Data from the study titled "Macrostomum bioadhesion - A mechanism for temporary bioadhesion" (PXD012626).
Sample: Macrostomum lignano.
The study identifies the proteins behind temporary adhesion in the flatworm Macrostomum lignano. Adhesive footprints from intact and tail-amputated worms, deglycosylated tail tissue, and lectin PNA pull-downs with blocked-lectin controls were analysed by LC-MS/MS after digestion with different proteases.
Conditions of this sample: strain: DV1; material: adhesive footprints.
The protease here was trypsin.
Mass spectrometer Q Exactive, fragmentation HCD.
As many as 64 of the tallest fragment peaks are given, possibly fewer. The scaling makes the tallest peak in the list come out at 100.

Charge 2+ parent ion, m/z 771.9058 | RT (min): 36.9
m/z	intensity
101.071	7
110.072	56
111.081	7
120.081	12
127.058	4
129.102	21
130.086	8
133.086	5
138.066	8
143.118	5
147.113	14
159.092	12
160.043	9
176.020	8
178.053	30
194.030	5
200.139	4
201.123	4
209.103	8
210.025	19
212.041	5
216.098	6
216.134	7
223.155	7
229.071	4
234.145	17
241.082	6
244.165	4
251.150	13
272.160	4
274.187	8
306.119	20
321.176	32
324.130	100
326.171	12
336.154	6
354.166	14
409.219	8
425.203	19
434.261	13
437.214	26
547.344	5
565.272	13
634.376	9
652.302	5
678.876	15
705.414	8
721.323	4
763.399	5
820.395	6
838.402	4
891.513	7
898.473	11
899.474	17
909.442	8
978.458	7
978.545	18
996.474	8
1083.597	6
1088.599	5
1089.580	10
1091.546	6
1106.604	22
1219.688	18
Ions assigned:
y1 +K	147.113
y2 +S	234.145
y3 +S	321.176
y4 +L	434.261
y5 +L	547.344
y6 +S	634.376
y7 +A	705.414
y9 +SV	891.513
y10 +S	978.545
y11 +Q	1106.604
y12 +L	1219.688
y13^2 +H	678.876
b3 +DAH	324.130
b4 +L	437.214
b5 +Q	565.272
b6 +S	652.302
b8 +SV	838.402
b9 +A	909.442
b10 +S	996.474
y1-H2O	129.102
y1-NH3	130.086
y2-H2O	216.134
y11-H2O	1088.599
y11-NH3	1089.580
b3-H2O	306.119
b7-H2O	721.323
b8-H2O	820.395
b10-H2O	978.458
b11-H2O	1091.546
a4	409.219
precursor-NH3^2	763.399
internal SL	201.123
internal AH	209.103
internal QS	216.098
internal HL-CO	223.155
internal HL	251.150
internal ASL	272.160
imm. Q	101.071
imm. H	110.072
ID: DAHLQSSVASLLSSK
ID confidence: 0.99
PTMs: none
Elemental formula: C65H111N19O24
Mass error: -5.1 ppm
Matched intensity: 70%
Bonds covered: 12 of 14
Measured neutral mass: 1541.797 Da